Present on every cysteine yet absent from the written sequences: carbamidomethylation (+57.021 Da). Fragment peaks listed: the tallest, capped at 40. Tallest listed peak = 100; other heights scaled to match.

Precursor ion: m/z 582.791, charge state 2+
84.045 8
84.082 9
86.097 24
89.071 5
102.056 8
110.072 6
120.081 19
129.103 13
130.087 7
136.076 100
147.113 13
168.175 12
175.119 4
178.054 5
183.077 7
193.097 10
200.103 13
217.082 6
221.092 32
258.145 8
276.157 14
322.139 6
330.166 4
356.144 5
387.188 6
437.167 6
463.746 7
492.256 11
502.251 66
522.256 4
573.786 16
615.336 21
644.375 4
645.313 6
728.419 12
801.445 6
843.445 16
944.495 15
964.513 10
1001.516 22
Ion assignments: 147.113: y1; 276.157: y2; 502.251: y4; 615.336: y5; 728.419: y6; 843.445: y7; 944.495: y8; 1001.516: y9; 221.092: b2; 322.139: b3; 437.167: b4; 129.103: y1-H2O; 130.087: y1-NH3; 258.145: y2-H2O; 387.188: y3-H2O; 463.746: y8-H2O^2+; 492.256: y9-H2O^2+; 193.097: a2; 573.786: precursor-H2O^2+; 217.082: TD internal; 330.166: TDL internal; 356.144: PEE internal; 84.045: E-H2O immonium; 84.082: K-NH3 immonium; 86.097: L/I immonium; 102.056: E immonium; 136.076: Y immonium
Plausible peptides:
* YGTDLLPEEK - firm
PTMs: none | Molecular formula: C52H81N11O19 | Intensity explained: 82% | Backbone bonds with an ion: 8 of 9 | Source protein: Acetyl-CoA carboxylase (WBGene00095227, A0A2A6CU41) | Location: 487-496 | Observed mass: 1163.567 Da

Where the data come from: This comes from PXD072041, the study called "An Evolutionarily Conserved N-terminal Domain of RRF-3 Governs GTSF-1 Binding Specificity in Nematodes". The study's record names Caenorhabditis briggsae and Pristionchus pacificus. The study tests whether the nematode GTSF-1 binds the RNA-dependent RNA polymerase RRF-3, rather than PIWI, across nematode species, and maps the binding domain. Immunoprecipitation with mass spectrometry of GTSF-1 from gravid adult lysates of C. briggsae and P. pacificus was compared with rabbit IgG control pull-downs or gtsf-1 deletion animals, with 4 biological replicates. Conditions of this sample: material: whole animals (gravid adults); genotype: wild type; treatment: IgG control (rabbit IgG); time: adult; extract: immunoprecipitation. Proteolysis was carried out with trypsin. Acquisition details: instrument Q Exactive Plus, fragmentation HCD.